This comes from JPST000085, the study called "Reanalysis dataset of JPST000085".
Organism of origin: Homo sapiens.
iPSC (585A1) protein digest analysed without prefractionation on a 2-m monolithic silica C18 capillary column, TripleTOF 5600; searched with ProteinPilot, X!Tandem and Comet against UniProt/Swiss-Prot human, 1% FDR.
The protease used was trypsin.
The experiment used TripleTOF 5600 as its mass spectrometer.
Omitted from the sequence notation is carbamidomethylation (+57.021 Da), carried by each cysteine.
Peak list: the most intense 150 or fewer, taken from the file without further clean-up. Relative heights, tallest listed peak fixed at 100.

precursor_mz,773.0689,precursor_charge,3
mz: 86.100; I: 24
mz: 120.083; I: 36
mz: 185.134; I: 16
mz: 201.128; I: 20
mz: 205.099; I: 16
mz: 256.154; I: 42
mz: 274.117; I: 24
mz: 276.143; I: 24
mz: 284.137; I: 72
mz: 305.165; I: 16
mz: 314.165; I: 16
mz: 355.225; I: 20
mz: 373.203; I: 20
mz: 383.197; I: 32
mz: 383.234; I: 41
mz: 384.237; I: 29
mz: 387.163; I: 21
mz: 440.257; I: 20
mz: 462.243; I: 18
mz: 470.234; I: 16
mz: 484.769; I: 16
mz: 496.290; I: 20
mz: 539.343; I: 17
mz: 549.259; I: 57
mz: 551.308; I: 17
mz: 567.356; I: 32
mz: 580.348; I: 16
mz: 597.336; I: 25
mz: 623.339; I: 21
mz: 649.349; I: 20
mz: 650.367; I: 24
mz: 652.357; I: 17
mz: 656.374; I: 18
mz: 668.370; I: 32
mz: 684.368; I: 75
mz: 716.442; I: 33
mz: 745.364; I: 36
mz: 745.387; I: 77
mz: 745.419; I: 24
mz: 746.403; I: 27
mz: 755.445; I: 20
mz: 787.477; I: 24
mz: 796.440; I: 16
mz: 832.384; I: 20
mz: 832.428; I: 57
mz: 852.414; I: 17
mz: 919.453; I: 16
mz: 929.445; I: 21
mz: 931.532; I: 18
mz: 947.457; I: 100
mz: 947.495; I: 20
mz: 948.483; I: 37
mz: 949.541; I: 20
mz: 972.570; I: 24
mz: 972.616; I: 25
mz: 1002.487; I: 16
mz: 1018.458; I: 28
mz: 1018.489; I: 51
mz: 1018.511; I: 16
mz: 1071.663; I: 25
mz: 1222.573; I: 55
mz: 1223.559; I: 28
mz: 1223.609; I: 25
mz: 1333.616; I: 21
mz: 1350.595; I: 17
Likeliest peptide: LAPWVTLSVQGFADSPVSWEK
Assignment confidence: 90%
Modified residues: none
Molecular formula: C109H161N25O31
Calculated mass: 2316.1790 Da
Precursor mass error: +2.5 ppm
Bond coverage: 9 of 20
From protein: Ribonuclease P protein subunit p40 (RPP40, O75818)
Species: Homo sapiens
Fragment assignments: L/I immonium = 86.100, F immonium = 120.083, y(6)++ = 373.203, y(3) = 462.243, y(4) = 549.259, b(6)-H2O = 650.367, b(6) = 668.370, y(6) = 745.387, y(7) = 832.428, y(8)-H2O = 929.445, y(8) = 947.457, b(9)-H2O = 949.541, y(9) = 1018.489, y(18)++ = 1018.511, y(11) = 1222.573, y(12)-NH3 = 1333.616